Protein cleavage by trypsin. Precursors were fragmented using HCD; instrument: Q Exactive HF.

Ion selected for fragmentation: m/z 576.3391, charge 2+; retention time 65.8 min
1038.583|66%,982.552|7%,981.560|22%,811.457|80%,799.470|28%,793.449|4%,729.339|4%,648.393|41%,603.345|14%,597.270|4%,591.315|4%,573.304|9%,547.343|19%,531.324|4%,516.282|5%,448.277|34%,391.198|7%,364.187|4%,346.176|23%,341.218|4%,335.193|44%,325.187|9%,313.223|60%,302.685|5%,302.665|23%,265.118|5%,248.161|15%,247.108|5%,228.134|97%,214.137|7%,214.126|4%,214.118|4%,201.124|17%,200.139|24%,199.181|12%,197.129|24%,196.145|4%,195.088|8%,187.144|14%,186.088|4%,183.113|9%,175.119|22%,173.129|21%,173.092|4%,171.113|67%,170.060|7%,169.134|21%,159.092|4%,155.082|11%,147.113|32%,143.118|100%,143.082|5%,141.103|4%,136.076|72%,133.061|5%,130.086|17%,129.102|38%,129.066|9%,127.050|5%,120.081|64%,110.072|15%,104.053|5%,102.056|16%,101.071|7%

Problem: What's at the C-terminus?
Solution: Lysine, written K.

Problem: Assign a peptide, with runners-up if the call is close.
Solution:
1. IGGIYTVLSTK: confident, 99%

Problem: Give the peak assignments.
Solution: 147.113 is y1 | 248.161 is y2 | 335.193 is y3 | 448.277 is y4 | 547.343 is y5 | 648.393 is y6 | 811.457 is y7 | 981.560 is y9 | 1038.583 is y10 | 171.113 is b2 | 228.134 is b3 | 341.218 is b4 | 129.102 is y1-H2O | 130.086 is y1-NH3 | 793.449 is y7-H2O | 799.470 is b8-H2O | 143.118 is a2 | 200.139 is a3 | 313.223 is a4 | 173.129 is internal-TV-CO | 183.113 is internal-TV-H2O | 201.124 is internal-TV | 247.108 is internal-YT-H2O | 265.118 is internal-YT | 346.176 is internal-YTV-H2O | 364.187 is internal-YTV | 391.198 is internal-GGIY | 136.076 is imm Y